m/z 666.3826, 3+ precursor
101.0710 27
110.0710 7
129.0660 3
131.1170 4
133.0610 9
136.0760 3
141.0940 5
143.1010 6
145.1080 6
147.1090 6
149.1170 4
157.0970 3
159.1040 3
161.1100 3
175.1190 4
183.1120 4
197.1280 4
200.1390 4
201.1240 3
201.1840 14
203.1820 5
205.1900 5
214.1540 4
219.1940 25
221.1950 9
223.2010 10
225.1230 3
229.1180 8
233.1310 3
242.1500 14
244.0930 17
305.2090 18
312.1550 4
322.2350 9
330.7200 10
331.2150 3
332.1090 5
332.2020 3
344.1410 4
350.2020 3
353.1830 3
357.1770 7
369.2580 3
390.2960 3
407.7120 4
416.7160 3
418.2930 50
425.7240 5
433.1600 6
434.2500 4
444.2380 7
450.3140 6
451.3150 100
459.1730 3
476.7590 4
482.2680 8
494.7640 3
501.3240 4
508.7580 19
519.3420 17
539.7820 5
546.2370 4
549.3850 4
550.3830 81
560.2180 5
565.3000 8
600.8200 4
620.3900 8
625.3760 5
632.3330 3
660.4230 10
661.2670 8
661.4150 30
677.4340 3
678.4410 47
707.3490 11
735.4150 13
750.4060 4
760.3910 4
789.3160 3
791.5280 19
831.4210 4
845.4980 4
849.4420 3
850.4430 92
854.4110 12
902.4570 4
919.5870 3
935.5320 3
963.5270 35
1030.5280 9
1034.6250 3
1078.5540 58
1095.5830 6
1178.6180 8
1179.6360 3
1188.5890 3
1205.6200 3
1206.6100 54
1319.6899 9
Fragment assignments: 451.32 (y1); 550.38 (y2); 678.44 (y3); 791.53 (y4); 919.59 (y5); 418.29 (b1); 519.34 (b2); 620.39 (b3); 735.42 (b4); 850.44 (b5); 963.53 (b6); 1078.55 (b7); 1206.61 (b8); 1319.69 (b9); 661.42 (y3-NH3); 331.22 (y3-NH3(2+)); 1188.59 (b8-H2O); 390.30 (a1); 935.53 (a6); 1178.62 (a8); 201.12 (internal DL-CO); 214.15 (internal QL-CO); 229.12 (internal DL); 242.15 (internal QL); 244.09 (internal DQ); 332.11 (internal TDD); 344.14 (internal DDL); 357.18 (internal LDQ); 459.17 (internal DDLD); 101.07 (imm. Q); 305.21 (whole tag)
Proposed peptide: (itraq8)-LTTDDLDQLQVK(itraq8)
ID confidence: 0.99
Mods: an iTRAQ 8-plex tag on the N-terminus and an iTRAQ 8-plex tag on K12 | Chemical formula: C73[13C]14H149N21[15N]2O29 | Calculated monoisotopic mass: 1996.1302 Da | Precursor mass error: -2.1 ppm | Intensity explained: 66% | Protein: 26S proteasome regulatory subunit Rpn7 N-terminal domain-containing protein (PTTT1_LOCUS26350, A0A8J9X5J5) | Protein positions: 100-111 | Taxon: Phaeodactylum tricornutum

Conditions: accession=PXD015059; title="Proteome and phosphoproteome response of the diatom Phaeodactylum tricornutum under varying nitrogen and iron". Sample source (organism): Phaeodactylum tricornutum. Sample conditions: material: cells. Protein digestion was performed with trypsin. Data acquired on LTQ Orbitrap Velos.